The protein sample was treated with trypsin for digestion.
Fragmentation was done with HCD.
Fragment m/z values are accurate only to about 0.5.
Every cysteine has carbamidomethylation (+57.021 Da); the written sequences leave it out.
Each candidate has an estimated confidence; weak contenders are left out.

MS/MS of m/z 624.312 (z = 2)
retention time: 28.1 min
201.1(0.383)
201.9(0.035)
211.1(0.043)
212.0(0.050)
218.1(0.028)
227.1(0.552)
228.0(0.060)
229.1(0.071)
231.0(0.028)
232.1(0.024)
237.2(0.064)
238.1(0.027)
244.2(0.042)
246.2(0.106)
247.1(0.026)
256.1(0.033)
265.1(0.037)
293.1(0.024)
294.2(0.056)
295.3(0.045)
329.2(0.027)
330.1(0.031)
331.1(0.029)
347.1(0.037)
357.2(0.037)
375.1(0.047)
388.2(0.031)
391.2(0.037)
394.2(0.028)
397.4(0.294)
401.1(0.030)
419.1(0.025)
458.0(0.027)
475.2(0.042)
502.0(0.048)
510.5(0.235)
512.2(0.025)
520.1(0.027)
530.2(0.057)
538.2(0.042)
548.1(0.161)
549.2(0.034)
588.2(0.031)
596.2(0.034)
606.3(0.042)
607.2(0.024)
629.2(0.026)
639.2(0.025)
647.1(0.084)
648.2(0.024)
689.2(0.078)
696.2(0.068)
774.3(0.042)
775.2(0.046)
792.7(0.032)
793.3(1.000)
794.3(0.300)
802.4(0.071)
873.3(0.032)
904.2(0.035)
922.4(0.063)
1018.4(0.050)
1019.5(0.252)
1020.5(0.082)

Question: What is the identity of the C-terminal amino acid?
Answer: The residue is lysine (K).

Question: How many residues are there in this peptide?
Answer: It contains 11 residues.

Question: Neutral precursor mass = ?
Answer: First m/z − 1.00728, then × 2: 1246.609 Da.

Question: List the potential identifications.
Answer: EVPEPGTYEVK
P(correct): 99%

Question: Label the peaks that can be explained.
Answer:
201.1 → a2+
211.1 → b2-H2O+
246.2 → y2+
357.2 → y3-H2O+
375.1 → y3+
397.4 → y7++
510.5 → y9++
538.2 → y4+
639.2 → y5+
696.2 → y6+
793.3 → y7+
794.3 → y7+ M+1
873.3 → b8+
922.4 → y8+
1019.5 → y9+
1020.5 → y9+ M+1

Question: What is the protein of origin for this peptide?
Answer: Intracellular proteinase inhibitor (ipi, P39804), residues 87 to 97.

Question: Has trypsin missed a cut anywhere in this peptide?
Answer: Missed sites: 0.

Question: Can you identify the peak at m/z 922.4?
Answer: It is y8+ at m/z 922.4: the last 8 residues (EPGTYEVK), charge 1+.